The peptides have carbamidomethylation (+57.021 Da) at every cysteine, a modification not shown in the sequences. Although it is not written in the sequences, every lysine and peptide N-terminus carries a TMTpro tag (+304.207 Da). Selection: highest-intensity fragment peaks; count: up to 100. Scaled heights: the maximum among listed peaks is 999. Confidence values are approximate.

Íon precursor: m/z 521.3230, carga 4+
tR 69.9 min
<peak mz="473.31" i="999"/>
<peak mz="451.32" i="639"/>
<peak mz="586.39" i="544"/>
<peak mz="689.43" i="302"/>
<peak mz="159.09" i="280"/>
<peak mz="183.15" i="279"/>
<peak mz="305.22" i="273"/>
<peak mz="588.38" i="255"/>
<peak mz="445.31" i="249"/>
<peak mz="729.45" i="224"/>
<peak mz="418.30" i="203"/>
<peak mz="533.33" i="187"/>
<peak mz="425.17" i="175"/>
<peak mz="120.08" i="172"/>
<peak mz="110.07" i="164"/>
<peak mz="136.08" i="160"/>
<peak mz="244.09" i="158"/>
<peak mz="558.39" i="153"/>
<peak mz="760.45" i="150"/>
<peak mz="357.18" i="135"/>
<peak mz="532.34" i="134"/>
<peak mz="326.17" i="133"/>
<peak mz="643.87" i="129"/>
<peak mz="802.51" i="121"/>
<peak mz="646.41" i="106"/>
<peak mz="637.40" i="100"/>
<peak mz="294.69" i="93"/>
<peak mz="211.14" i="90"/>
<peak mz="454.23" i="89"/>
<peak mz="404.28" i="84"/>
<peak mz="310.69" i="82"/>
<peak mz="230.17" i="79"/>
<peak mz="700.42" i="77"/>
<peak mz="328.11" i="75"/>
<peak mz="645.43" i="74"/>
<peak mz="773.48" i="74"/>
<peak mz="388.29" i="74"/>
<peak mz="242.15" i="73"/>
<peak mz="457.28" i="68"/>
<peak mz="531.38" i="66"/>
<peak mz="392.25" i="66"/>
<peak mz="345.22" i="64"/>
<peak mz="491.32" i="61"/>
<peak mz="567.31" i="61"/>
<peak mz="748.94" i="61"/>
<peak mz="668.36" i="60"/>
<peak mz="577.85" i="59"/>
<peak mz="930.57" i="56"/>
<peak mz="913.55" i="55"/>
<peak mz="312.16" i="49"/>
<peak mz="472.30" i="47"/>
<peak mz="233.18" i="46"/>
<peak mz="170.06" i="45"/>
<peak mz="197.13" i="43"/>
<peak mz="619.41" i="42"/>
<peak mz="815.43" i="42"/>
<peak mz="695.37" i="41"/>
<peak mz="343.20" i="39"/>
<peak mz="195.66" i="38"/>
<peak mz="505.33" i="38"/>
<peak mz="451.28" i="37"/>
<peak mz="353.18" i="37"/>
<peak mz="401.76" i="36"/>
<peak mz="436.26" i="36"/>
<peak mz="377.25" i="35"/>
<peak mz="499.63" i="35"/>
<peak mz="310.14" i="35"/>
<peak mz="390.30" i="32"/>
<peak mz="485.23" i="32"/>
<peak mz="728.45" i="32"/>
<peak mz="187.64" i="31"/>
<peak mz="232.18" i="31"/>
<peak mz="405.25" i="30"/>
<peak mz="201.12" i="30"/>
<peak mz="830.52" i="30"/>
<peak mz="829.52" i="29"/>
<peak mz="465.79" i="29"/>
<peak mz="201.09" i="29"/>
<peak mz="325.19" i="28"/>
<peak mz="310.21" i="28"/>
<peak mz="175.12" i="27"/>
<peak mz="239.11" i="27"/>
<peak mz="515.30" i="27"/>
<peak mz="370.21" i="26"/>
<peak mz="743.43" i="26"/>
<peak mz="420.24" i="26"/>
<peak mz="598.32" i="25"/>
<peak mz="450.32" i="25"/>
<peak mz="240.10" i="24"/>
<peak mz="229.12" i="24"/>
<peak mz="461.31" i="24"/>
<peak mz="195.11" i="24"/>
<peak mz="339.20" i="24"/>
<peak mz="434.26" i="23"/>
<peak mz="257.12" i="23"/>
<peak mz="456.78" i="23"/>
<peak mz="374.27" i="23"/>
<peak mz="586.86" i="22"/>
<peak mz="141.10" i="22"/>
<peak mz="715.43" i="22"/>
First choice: PALPLDQLQITHK (very strong, 99%)
Modifications: only the fixed ones; Precursor mass error: +6.5 ppm; Matched intensity: 60%; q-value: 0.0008; Source protein: Activating signal cointegrator 1 complex subunit 2 (ASCC2, Q9H1I8); Protein's organism: Homo sapiens; Stretches of unproven order: P1-A2, D6-L8
Peak labels:
H immonium: 110.07
internal LP-CO: 183.15
internal LD-CO: 201.12
internal LP: 211.14
internal LD: 229.12
internal TH: 239.11
internal QL: 242.15
internal DQ: 244.09
y(2)++: 294.69
tag ion: 305.22
internal QIT-H2O: 325.19
internal PLD: 326.17
internal QIT: 343.20
y(3)++: 345.22
internal LDQ: 357.18
internal QLQ: 370.21
a(1): 374.27
y(4)++: 401.76
a(2): 445.31
y(1): 451.32
internal PLDQ: 454.23
y(5)-H2O++: 456.78
y(5)-NH3++: 457.28
y(5)++: 465.79
b(2): 473.31
internal DQLQ: 485.23
y(10)+++: 499.63
a(3): 558.39
internal PLDQL: 567.31
y(7)-NH3++: 577.85
b(3): 586.39
y(2): 588.38
y(8)++: 643.87
y(3): 689.43
internal PLDQLQ: 695.37
y(9)++: 700.42
y(10)++: 748.94
y(4): 802.51
y(5)-NH3: 913.55
y(5): 930.57

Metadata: Sample: Homo sapiens. Recorded for this sample: material: cells. Proteolysis was carried out with trypsin. Fragmentation used: HCD.